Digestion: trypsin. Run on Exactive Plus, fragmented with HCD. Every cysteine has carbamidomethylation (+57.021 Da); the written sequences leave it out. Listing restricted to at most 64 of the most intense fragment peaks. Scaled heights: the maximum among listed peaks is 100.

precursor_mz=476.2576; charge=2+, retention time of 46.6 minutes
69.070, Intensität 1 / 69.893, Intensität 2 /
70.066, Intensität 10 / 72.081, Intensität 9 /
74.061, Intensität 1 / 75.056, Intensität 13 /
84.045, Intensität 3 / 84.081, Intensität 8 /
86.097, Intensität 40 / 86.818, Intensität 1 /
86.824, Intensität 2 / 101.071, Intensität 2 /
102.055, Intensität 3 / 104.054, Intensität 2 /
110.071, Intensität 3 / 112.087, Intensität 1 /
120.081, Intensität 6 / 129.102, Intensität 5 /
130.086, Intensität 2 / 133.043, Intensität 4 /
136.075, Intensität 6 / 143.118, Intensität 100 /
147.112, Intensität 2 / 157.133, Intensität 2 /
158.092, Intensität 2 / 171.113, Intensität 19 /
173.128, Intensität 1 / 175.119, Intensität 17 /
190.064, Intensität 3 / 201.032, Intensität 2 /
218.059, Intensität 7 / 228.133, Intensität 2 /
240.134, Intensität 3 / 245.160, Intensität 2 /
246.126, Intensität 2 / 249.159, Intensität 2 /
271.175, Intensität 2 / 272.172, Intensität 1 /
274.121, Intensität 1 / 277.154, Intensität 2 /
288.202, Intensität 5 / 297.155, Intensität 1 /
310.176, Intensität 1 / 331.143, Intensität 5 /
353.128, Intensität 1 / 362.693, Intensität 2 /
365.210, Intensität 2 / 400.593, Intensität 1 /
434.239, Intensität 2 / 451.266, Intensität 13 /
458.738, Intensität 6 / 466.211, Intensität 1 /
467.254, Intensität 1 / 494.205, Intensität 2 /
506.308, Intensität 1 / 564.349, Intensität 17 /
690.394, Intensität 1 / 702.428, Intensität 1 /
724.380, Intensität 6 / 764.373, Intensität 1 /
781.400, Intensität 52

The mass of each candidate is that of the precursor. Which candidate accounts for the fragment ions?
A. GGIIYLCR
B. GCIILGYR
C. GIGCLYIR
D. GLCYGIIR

The answer is GIGCLYIR, option C.

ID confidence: very high, 99%
Annotated peaks: y1 175.119 | y2 288.202 | y3 451.266 | y4 564.349 | y5 724.380 | y5^2+ 362.693 | y6 781.400 | b2 171.113 | b3 228.133 | y1-17 158.092 | y2-17 271.175 | y3-17 434.239 | y6-17 764.373 | a2 143.118 | prec-18^2+ 467.254 | internal GC-28 190.064 | internal GC 218.059 | internal CL-28 246.126 | internal LY-28 249.159 | internal CL 274.121 | internal LY 277.154 | internal IGC 331.143 | internal GCLY 494.205 | immonium L/I 86.097 | immonium R-17 112.087 | immonium C(cam) 133.043 | immonium Y 136.075